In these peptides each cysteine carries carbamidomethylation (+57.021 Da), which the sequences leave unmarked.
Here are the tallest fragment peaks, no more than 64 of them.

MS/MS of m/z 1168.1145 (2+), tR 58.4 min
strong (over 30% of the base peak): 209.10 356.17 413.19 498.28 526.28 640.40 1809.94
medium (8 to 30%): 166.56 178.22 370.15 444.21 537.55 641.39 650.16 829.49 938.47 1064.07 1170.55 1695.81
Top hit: AHFGLPSVEAEDKEGKPPISVK
Confidence: fairly high, 90%
Modified residues: none | Formula: C105H167N27O33 | Theoretical neutral mass: 2334.2220 Da | Mass error: -3.2 ppm | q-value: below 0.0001
Ion assignments: y6 (640.40) | y17 (1809.94) | y20 2+ (1064.07) | b2 (209.10) | b3 (356.17) | b4 (413.19) | b5 (526.28) | b9 (938.47) | b16 (1695.81) | a5 (498.28)

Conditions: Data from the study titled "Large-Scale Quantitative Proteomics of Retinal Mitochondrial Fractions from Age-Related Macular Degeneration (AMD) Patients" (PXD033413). Source species: Homo sapiens. Experimental condition: material: retinal pigment epithelium, organelle-enriched fraction; clinical group: no AMD (Minnesota Grading System stage 1). The proteins were cleaved with trypsin. Source instrument: Orbitrap Fusion Lumos.